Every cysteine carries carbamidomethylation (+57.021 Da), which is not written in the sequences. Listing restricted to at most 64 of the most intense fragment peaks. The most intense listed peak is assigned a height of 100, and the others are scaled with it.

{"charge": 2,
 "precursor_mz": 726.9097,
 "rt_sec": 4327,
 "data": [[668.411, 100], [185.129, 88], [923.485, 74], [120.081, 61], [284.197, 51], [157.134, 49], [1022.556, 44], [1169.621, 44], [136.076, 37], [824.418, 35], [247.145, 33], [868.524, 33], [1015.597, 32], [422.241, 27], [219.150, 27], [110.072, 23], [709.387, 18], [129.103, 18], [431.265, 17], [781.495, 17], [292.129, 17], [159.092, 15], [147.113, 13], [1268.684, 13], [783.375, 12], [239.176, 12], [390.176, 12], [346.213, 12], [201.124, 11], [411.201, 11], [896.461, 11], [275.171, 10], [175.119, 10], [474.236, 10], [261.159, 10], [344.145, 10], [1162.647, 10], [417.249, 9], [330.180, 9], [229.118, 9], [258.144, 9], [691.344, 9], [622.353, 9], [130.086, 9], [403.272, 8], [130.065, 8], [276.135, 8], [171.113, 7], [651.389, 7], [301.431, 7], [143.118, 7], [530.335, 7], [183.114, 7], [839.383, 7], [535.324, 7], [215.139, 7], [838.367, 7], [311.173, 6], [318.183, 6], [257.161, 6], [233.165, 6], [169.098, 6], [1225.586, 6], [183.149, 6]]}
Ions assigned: 147.113 [y1+] | 275.171 [y2+] | 422.241 [y3+] | 535.324 [y4+] | 622.353 [y5+] | 709.387 [y6+] | 824.418 [y7+] | 923.485 [y8+] | 1022.556 [y9+] | 1169.621 [y10+] | 1268.684 [y11+] | 185.129 [b2+] | 284.197 [b3+] | 431.265 [b4+] | 530.335 [b5+] | 129.103 [y1-H2O+] | 130.086 [y1-NH3+] | 257.161 [y2-H2O+] | 258.144 [y2-NH3+] | 157.134 [a2+] | 403.272 [a4+] | 183.114 [SI-H2O internal] | 201.124 [SI internal] | 219.150 [VF-CO internal] | 233.165 [IF-CO internal] | 247.145 [VF internal] | 261.159 [IF internal] | 276.135 [FQ internal] | 346.213 [VFV internal] | 120.081 [immonium F]
Best candidate: AIVFVVDSSIFQK (prob. 0.99)
Elemental formula: C69H109N15O19 | Monoisotopic mass: 1451.8024 Da | Mass error: +1.7 ppm | Share of listed intensity explained: 60% | Bond coverage: 11 of 12 | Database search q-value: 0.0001 | From protein: Signal recognition particle receptor subunit beta (srprb, Q6DGW3) | Species: Danio rerio | Observed mass: 1451.805 Da | Residues the ladder does not order: A1-I2
Probably mixed in: AGYFFSIPPSIVR/2 at m/z 727.40, with 175.119 [y1+] | 292.129 [b3+] | 668.411 [y6+] | 781.495 [y7+] | 868.524 [y8+] | 1015.597 [y9+]

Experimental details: The sample derives from Danio rerio. Sample details: material: gastrointestinal tract. The proteins underwent trypsin digestion. Fragmentation was carried out by HCD, with Q Exactive HF as the instrument.